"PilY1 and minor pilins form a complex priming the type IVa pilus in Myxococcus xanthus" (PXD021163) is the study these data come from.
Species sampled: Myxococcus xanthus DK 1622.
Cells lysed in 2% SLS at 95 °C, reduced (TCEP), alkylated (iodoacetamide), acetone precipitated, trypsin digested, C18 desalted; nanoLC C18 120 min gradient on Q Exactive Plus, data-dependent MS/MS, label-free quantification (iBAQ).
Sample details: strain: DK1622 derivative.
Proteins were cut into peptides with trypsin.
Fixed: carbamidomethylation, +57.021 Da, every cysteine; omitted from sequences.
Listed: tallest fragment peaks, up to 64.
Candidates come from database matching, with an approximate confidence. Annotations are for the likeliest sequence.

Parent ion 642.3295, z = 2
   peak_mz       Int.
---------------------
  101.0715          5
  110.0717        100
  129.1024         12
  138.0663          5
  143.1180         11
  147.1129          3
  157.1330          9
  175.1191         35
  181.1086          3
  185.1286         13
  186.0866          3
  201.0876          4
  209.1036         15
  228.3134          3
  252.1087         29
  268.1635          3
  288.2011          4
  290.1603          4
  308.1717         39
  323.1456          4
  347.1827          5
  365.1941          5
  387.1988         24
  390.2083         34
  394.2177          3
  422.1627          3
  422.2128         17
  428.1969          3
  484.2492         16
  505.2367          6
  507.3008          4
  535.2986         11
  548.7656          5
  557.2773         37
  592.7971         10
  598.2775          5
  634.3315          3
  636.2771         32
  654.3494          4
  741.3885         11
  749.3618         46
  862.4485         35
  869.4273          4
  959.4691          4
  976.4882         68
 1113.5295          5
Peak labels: y(1) +R 175.1191; y(3) +SQ 390.2083; y(4) +D 505.2367; y(5) +M 636.2771; y(6) +I 749.3618; y(7) +L 862.4485; y(8) +N 976.4882; y(9)^2 +H 557.2773; y(10)^2 +A 592.7971; b(3) +VAH 308.1717; b(4) +N 422.2128; b(5) +L 535.2986; y(8)-NH3 959.4691; y(9)-NH3^2 548.7656; b(3)-H2O 290.1603; a(2) 143.1180; a(4) 394.2177; a(5) 507.3008; internal-AH-CO 181.1086; internal-AH 209.1036; internal-HN 252.1087; internal-AHN 323.1456; internal-HNL 365.1941; immonium Q 101.0715; immonium H 110.0717
Candidate sequences:
  VAHNLIMDSQR, probability 99%
Elemental formula: C53H90N18O17S
Bond coverage: 9 of 10
Protein match: Glycosyl transferase, group 2 family protein (MXAN_4619, Q1D3I6)
Taxon: Myxococcus xanthus
Neutral mass: 1282.644 Da